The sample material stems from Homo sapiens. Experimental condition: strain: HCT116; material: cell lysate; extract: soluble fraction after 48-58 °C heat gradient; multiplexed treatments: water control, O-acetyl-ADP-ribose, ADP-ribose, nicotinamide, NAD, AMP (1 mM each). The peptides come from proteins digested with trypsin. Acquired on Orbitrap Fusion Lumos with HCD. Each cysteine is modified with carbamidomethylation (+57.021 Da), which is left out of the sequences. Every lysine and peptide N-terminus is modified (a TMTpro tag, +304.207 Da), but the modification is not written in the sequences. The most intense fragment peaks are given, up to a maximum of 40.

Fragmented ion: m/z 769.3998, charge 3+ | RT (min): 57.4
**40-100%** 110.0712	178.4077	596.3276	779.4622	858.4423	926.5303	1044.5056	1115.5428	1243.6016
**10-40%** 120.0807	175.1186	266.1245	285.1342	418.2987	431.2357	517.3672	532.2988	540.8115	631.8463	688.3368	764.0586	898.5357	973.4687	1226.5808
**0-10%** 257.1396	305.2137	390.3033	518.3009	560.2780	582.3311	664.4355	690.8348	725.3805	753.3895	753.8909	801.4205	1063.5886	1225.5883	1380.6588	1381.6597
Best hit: IVFDFHQAADGIQEQQR
Confidence: near certain
Modifications: only the fixed ones; Calculated mass: 2305.1776 Da; Precursor mass error: -0.0 ppm; Bonds covered: 15 of 16; From protein: Adenylosuccinate synthetase isozyme 2 (ADSS2, P30520); Protein positions: 135-151; Specificity: one end was not made by the enzyme; Order taken from the database: none
Matched peaks:
779.46  b4+
110.07  imm(H)
926.53  b5+
1115.54  y10+
858.44  y7+
1044.51  y9+
1243.60  y11+
596.33  b7++
418.30  b1+
973.47  y8+
1226.58  y11-NH3+
532.30  b6++
517.37  b2+
285.13  internal FH
120.08  imm(F)
688.34  y5+
898.54  a5+
631.85  b8++
266.12  internal HQ
431.24  y3+
175.12  y1+
1381.66  y12+ isotope
1380.66  y12+
690.83  y12++
753.89  b11++ isotope
390.30  a1+
1063.59  b6+
753.39  b11++
664.44  b3+
801.42  y6+
257.14  internal FH-CO
1225.59  y11-H2O+
560.28  y4+
305.21  cleaved tag